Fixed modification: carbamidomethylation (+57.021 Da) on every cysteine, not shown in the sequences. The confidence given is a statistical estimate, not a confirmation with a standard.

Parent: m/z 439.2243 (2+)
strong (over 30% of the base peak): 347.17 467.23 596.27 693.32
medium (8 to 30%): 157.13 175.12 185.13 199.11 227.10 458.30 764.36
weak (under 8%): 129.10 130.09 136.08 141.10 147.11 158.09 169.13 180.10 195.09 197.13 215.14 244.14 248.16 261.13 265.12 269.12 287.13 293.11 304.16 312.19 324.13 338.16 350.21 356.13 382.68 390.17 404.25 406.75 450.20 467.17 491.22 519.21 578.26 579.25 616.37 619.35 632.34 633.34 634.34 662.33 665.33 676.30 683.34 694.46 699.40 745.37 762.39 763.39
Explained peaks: y1 +R = 175.12; y2 +E = 304.16; y3 +Y = 467.23; y4 +E = 596.27; y5 +P = 693.32; y5^2+ = 347.17; y6 +A = 764.36; y6^2+ = 382.68; b2 +IA = 185.13; y1-NH3 = 158.09; y2-NH3 = 287.13; y3-NH3 = 450.20; y4-H2O = 578.26; y5-NH3 = 676.30; y5-H2O^2+ = 338.16; a2 = 157.13; int. PE-CO = 199.11; int. PE = 227.10; int. EY-CO = 265.12; int. EY = 293.11; int. PEY = 390.17; int. PEYE = 519.21; imm. Y = 136.08
Assignment: IAPEYER [0.99]
Mods: none; Elemental formula: C39H60N10O13; Calculated monoisotopic mass: 876.4341 Da; Mass error: -0.1 ppm; Protein match: Protein disulfide-isomerase (pdi-3, G5ED07); Precursor neutral mass: 876.434 Da; Stretches of unproven order: none

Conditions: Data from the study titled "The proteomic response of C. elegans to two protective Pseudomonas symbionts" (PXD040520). The sample material stems from Caenorhabditis elegans. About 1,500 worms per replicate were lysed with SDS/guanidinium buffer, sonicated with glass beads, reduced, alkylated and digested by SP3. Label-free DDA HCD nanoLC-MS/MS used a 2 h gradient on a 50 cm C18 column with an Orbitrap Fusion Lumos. Experimental condition: material: whole body; genotype: wild type; treatment: Escherichia coli OP50 (control); time: 12 h post L4 (young adult); medium: peptone-free medium plates. Cleaved with trypsin. Instrument and fragmentation method: Orbitrap Fusion Lumos, HCD.